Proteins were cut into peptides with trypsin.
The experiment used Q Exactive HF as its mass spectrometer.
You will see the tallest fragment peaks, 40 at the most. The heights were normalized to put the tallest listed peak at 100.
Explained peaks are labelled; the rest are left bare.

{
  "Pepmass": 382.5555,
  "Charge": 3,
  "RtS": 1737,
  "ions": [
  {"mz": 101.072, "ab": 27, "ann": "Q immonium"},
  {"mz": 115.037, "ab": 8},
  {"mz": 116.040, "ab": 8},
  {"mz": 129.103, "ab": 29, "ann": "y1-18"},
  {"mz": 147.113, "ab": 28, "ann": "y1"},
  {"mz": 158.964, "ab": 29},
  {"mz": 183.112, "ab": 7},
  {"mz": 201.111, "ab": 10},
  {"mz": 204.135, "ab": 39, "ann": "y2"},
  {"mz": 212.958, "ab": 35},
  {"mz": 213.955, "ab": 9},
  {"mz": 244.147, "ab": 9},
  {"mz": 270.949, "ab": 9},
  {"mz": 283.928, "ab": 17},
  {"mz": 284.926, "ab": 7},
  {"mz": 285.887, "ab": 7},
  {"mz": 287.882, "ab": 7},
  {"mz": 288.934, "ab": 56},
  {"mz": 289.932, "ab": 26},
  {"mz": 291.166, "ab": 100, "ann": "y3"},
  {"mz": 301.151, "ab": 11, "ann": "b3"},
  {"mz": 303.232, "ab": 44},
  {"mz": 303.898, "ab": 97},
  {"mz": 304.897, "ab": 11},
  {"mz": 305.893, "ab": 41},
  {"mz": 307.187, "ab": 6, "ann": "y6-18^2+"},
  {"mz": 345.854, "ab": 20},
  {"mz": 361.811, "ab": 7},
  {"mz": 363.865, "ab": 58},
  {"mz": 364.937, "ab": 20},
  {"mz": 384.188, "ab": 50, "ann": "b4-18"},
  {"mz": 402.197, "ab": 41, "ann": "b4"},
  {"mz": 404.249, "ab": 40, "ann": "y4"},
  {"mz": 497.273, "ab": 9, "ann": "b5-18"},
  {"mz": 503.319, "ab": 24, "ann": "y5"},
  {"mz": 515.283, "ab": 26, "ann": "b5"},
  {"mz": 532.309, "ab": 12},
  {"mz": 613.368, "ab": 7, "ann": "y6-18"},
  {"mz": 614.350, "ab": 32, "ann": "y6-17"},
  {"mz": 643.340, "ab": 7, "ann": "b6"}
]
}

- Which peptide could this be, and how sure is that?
  KGDTIQVISGK, probability 0.99

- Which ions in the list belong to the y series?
  y1, y2, y3, y4 and y5.

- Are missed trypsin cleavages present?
  Missed cleavage count: 1; located after K1.